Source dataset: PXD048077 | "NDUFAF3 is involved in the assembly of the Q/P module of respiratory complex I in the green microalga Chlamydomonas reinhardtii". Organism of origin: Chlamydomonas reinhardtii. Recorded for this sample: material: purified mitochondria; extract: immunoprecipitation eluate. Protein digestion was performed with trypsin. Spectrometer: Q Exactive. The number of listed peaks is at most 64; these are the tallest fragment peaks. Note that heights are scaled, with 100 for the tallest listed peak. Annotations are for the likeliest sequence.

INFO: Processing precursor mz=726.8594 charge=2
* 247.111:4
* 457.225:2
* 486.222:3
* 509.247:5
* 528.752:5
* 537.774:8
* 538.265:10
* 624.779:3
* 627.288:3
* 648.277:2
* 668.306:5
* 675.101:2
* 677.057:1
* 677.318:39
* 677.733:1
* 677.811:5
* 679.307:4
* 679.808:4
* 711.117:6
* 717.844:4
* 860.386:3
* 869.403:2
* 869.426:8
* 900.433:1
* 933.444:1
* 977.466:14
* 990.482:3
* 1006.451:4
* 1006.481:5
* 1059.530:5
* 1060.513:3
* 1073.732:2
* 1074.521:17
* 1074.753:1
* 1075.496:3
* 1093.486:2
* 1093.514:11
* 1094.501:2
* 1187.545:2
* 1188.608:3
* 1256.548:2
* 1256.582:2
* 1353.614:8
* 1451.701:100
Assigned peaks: {"y11^2": 677.318, "y9": 1093.514, "y7": 869.426, "y11": 1353.614, "y8": 1006.481, "y11-18^2": 668.306, "p-18^2": 717.844, "y5": 627.288, "b9": 1060.513, "y9-18": 1075.496, "y10": 1256.582}
Possible peptides:
1. VPYSHELYAMSR (prob. 90%)
Mods: none | Molecular formula: C65H97N17O19S | Precursor error: +12.0 ppm | Measured neutral mass: 1451.704 Da